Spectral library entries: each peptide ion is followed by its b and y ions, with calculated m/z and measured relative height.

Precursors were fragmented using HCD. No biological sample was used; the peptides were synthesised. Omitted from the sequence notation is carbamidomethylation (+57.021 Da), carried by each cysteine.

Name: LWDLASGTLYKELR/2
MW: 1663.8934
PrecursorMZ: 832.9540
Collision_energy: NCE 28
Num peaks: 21
175.119 13 y1
288.203 27 y2
300.171 33 b2
415.198 93 b3
417.246 13 y3
528.282 13 b4
545.341 7 y4
569.317 13 y10++
599.319 13 b5
625.859 33 y11++
683.372 47 y12++
708.404 20 y5
776.412 33 y13++
821.488 13 y6
922.536 13 y7
979.557 47 y8
1066.589 100 y9
1137.626 67 y10
1250.710 20 y11
1365.737 47 y12
1377.705 7 b12

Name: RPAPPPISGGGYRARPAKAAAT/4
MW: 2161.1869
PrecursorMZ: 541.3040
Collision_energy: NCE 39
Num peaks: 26
120.066 18 y1
191.103 3 y2
211.629 40 b4++
254.161 4 b2
260.156 22 b5++
262.140 2 y3
308.682 4 b6++
325.198 100 b3
333.177 2 y4
422.251 23 b4
461.272 1 y5
519.304 2 b5
580.988 2 y18+++
610.680 4 b18+++
629.362 5 y7
634.359 5 b19+++
658.038 8 b20+++
673.868 5 y14++
681.717 5 b21+++
717.384 29 y15++
729.441 2 b7
773.926 8 y16++
822.452 16 y17++
851.468 2 b17++
870.979 4 y18++
930.516 1 b10

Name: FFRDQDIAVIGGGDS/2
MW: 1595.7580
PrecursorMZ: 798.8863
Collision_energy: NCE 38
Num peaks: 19
106.050 11 y1
221.077 29 y2
278.098 5 y3
295.144 4 b2
335.120 7 y4
392.141 18 y5
451.245 7 b3
461.725 1 b7++
497.243 2 b8++
505.225 13 y6
566.272 14 b4
694.331 4 b5
809.358 100 b6
922.442 23 b7
993.479 72 b8
1092.547 43 b9
1205.631 6 b10
1262.653 3 b11
1319.674 2 b12

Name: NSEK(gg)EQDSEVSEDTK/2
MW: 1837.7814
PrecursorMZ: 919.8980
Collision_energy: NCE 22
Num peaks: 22
248.160 37 y2
331.125 6 b3
363.187 21 y3
492.230 15 y4
573.263 38 b4
579.262 64 y5
678.330 26 y6
702.305 28 b5
754.839 34 y12++
819.360 61 y13++
830.364 20 b6
862.876 100 y14++
894.405 40 y8
945.391 29 b7
1009.432 37 y9
1032.423 9 b8
1137.491 34 y10
1161.465 16 b9
1260.534 45 b10
1266.533 55 y11
1508.671 14 y12
1591.635 20 b13

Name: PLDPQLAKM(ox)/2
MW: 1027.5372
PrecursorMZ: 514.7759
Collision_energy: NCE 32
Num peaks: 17
166.053 36 y1
211.144 36 b2
294.148 36 y2
326.171 95 b3
352.194 10 y6++
365.185 27 y3
409.707 1 y7++
423.224 2 b4
478.269 20 y4
551.282 14 b5
606.328 5 y5
664.366 11 b6
703.381 100 y6
735.404 13 b7
818.408 41 y7
863.499 2 b8
931.492 15 y8

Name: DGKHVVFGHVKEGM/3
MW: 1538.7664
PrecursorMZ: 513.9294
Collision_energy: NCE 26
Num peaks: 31
150.058 18 y1
207.080 7 y2
269.143 4 b5++
301.151 10 b3
318.677 13 b6++
336.122 1 y3
350.676 31 y6++
379.187 19 y7++
392.211 7 b7++
420.722 7 b8++
438.210 7 b4
452.721 37 y8++
464.217 19 y4
489.251 34 b9++
502.255 22 y9++
537.278 24 b5
538.785 10 b10++
551.789 29 y10++
563.286 29 y5
602.833 6 b11++
620.319 100 y11++
636.346 18 b6
667.354 7 b12++
684.366 4 y12++
695.865 18 b13++
700.345 10 y6
757.366 16 y7
783.415 4 b7
840.436 6 b8
904.435 15 y8
1003.503 4 y9

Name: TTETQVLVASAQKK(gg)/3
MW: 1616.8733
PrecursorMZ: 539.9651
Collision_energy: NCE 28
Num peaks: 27
131.081 2 y1++
203.103 20 b2
261.156 7 y1
294.677 4 y4++
332.145 3 b3
338.193 9 y5++
373.711 10 y6++
389.251 16 y2
423.246 5 y7++
433.193 3 b4
479.788 2 y8++
517.309 15 y3
561.251 14 b5
588.346 27 y4
593.351 1 y10++
643.875 4 y11++
660.320 48 b6
675.378 76 y5
708.396 10 y12++
746.416 100 y6
758.920 3 y13++
773.404 36 b7
845.484 51 y7
872.472 8 b8
943.509 2 b9
958.568 16 y8
1057.636 4 y9

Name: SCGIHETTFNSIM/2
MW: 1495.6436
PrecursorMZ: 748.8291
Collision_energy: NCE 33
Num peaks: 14
150.058 76 y1
248.070 36 b2
263.142 70 y2
305.091 24 b3
418.175 24 b4
555.234 66 b5
574.245 25 b10++
617.761 100 b11++
684.277 85 b6
785.325 72 b7
886.372 93 b8
1033.441 96 b9
1147.484 72 b10
1234.516 96 b11

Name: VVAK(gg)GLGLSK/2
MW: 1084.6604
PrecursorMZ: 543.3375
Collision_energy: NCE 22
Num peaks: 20
147.113 5 y1
199.144 47 b2
234.145 15 y2
270.181 11 b3
347.229 3 y3
404.250 15 y4
408.751 4 y7++
444.269 91 y8++
493.803 23 y9++
512.319 20 b4
517.334 3 y5
569.341 3 b5
574.356 39 y6
682.425 9 b6
739.446 3 b7
816.494 20 y7
852.530 12 b8
887.531 100 y8
939.562 5 b9
986.599 4 y9

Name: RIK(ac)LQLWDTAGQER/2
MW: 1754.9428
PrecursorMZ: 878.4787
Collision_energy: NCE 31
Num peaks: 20
175.119 31 y1
553.382 5 b4
560.279 4 y5
598.843 3 b9++
661.326 100 y6
681.441 9 b5
776.353 3 y7
794.525 11 b6
962.433 4 y8
980.604 12 b7
1075.517 4 y9
1095.631 95 b8
1196.679 3 b9
1203.575 5 y10
1267.716 15 b10
1316.659 5 y11
1324.737 5 b11
1486.765 4 y12
1581.838 14 b13
1599.849 9 y13

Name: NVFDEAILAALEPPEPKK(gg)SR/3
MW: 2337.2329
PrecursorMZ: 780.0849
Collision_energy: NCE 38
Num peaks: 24
175.119 5 y1
214.119 17 b2
262.151 3 y2
361.187 4 b3
365.222 5 y5++
478.270 8 y7++
504.289 2 y3
526.796 48 y8++
605.257 2 b5
632.384 1 y4
676.294 3 b6
683.378 3 y11++
718.896 2 y12++
729.437 23 y5
789.378 2 b7
858.479 3 y6
902.462 1 b8
955.532 18 y7
1052.585 100 y8
1181.627 15 y9
1294.711 9 y10
1365.749 10 y11
1436.786 9 y12
1549.870 5 y13

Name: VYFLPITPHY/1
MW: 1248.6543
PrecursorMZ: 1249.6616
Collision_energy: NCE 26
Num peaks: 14
263.139 5 b2
319.140 15 y2
410.207 22 b3
416.193 76 y3
517.241 25 y4
523.292 16 b4
620.344 6 b5
727.377 100 y6
733.428 4 b6
834.476 28 b7
840.461 17 y7
931.529 2 b8
987.530 8 y8
1068.588 18 b9

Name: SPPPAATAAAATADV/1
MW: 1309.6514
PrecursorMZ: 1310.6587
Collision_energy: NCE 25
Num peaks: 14
282.145 4 b3
521.272 11 b6
622.320 12 b7
693.357 25 b8
764.394 43 b9
835.431 58 b10
861.431 5 y10
906.468 61 b11
1007.516 38 b12
1029.521 9 y12
1078.553 36 b13
1126.574 100 y13
1193.580 42 b14
1223.627 12 y14

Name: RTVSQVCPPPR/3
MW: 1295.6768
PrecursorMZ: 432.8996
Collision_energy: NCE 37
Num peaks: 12
175.119 16 y1
185.116 2 y3++
233.642 7 y4++
258.156 3 b2
272.172 13 y2
357.224 11 b3
369.224 30 y3
444.257 14 b4
466.277 100 y4
572.315 66 b5
671.383 17 b6
725.376 3 y6